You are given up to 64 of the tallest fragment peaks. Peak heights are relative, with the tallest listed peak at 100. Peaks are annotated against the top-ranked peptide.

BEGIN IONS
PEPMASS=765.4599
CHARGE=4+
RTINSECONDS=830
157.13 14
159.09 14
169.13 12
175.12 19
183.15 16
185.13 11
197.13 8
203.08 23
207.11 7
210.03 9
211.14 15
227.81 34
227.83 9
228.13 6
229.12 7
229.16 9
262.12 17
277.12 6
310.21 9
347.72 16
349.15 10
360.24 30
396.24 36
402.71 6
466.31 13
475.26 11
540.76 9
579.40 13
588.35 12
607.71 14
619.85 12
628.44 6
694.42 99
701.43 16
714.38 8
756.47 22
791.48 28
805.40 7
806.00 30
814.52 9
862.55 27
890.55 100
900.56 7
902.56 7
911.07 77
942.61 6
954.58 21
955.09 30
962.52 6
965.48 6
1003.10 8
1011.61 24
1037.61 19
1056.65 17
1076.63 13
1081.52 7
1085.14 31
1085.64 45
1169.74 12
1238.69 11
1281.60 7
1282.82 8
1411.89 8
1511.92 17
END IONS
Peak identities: 159.09 = y4 3+, 169.13 = internal PV-CO, 175.12 = y1, 183.15 = internal PI-CO, 197.13 = internal PV, 211.14 = internal PI, 228.13 = internal IN, 229.12 = internal ID, 262.12 = internal FN, 310.21 = internal PIV, 347.72 = b6 2+, 349.15 = internal FNS, 360.24 = y3, 396.24 = b7 2+, 466.31 = b4, 475.26 = y4, 579.40 = b5, 588.35 = y5, 607.71 = y16 3+, 619.85 = b11 2+, 694.42 = b6, 701.43 = y6, 756.47 = y13 2+, 791.48 = b7, 806.00 = y14 2+, 814.52 = y7, 862.55 = y15 2+, 890.55 = b8, 902.56 = y16-NH3 2+, 911.07 = y16 2+, 942.61 = y8, 954.58 = y17 2+, 955.09 = y17 2+ M+1, 1003.10 = y18-NH3 2+, 1011.61 = y18 2+, 1037.61 = b9, 1056.65 = y9, 1076.63 = y19-NH3 2+, 1085.14 = y19 2+, 1085.64 = y19 2+ M+1, 1169.74 = y10, 1238.69 = b11, 1282.82 = y11, 1511.92 = y13
Proposed peptides:
1) RPIVIDPVFNSPLVTQLINKILLDGKR | 99%
Modifications: none; Calculated mass: 3057.8067 Da; Error: +1.3 ppm; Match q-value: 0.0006; Measured neutral mass: 3057.810 Da; Order taken from the database: R1-V4, T15-Q16, G25-K26

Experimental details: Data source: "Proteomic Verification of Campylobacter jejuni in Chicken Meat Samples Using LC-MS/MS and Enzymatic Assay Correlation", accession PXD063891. Sample conditions: material: bacterial colonies isolated from retail chicken meat; medium: selective agar, microaerobic, 37 °C; extract: whole-cell lysate, in-gel trypsin digest. The proteins underwent trypsin digestion. MS/MS acquired on Orbitrap Exploris 240.